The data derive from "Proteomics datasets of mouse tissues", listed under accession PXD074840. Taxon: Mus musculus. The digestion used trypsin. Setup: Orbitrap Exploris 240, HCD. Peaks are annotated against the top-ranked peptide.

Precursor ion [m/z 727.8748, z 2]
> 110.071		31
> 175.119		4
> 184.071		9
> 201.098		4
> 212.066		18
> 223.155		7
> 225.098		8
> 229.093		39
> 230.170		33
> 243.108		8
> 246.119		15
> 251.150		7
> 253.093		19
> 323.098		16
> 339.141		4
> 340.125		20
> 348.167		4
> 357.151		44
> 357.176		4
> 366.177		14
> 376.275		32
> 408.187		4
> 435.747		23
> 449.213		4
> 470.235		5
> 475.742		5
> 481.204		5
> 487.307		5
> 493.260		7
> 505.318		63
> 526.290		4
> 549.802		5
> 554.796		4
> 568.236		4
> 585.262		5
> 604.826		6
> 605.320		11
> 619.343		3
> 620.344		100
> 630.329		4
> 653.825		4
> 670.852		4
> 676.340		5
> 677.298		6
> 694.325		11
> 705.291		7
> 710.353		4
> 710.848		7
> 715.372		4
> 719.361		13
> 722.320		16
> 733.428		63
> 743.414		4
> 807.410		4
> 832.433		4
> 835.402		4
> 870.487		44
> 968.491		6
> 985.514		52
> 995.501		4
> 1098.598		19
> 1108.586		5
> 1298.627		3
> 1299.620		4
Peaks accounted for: 620.344 y3, 733.428 y4, 505.318 y2, 985.514 y6, 870.487 y5, 357.151 b3, 229.093 b2, 230.170 intact tag, 376.275 y1, 110.071 H immonium, 435.747 y5(2+), 340.125 b3-NH3, 253.093 internal-DH, 1098.598 y7, 212.066 b2-NH3, 722.320 b6, 366.177 internal-IDH, 719.361 prec-NH3(2+), 694.325 a6, 605.320 y8-NH3(2+), 243.108 internal-NQ, 225.098 internal-DH-CO, 705.291 b6-NH3, 223.155 internal-HI-CO, 493.260 y6(2+), 251.150 internal-HI, 968.491 y6-NH3, 604.826 y8-H2O(2+), 487.307 y2-H2O, 549.802 y7(2+), 585.262 b5, 470.235 b4, 481.204 internal-DHID, 670.852 y9(2+), 835.402 b7, 357.176 internal-QID, 339.141 b3-H2O, 568.236 b5-NH3, 807.410 a7, 201.098 a2
Candidate peptides: {"NNQIDHIDEK[+229.1629]": "99%"}
Modifications: a TMT 6/10/11-plex tag on K10 | Mass error: -0.9 ppm | Matched intensity: 85% | Backbone bonds with an ion: 9 of 9 | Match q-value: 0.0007 | Source protein: Lumican (Lum, P51885)